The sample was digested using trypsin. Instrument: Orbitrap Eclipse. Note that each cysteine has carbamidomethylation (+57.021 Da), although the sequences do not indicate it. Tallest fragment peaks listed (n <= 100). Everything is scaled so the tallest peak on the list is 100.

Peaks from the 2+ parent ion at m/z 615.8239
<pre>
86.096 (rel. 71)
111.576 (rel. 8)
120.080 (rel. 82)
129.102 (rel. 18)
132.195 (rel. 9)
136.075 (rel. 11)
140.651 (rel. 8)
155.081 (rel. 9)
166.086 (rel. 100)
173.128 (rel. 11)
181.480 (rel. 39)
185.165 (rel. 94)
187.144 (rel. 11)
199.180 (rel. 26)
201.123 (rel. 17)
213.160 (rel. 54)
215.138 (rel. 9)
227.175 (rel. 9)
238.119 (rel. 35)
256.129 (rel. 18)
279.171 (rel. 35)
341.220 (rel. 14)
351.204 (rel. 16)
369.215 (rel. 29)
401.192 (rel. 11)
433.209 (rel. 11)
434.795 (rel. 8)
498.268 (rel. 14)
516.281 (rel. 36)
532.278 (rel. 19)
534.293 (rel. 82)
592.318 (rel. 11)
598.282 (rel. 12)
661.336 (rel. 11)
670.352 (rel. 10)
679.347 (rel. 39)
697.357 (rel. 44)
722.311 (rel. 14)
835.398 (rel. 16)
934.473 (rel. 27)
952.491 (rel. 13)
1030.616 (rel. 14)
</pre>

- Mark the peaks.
  166.086: y1 +F, 279.171: y2 +I, 213.160: b2 +LV, 534.293: b5 +FSS, 697.357: b6 +Y, 516.281: b5-H2O, 679.347: b6-H2O, 934.473: b9-H2O, 185.165: a2, 155.081: internal PG, 187.144: internal TI-CO, 215.138: internal TI, 238.119: internal PGT-H2O, 256.129: internal PGT, 369.215: internal PGTI, 86.096: L/I immonium, 120.080: F immonium, 136.075: Y immonium

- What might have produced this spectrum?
  LVFSSYPGTIF
Confidence in the match: 0.99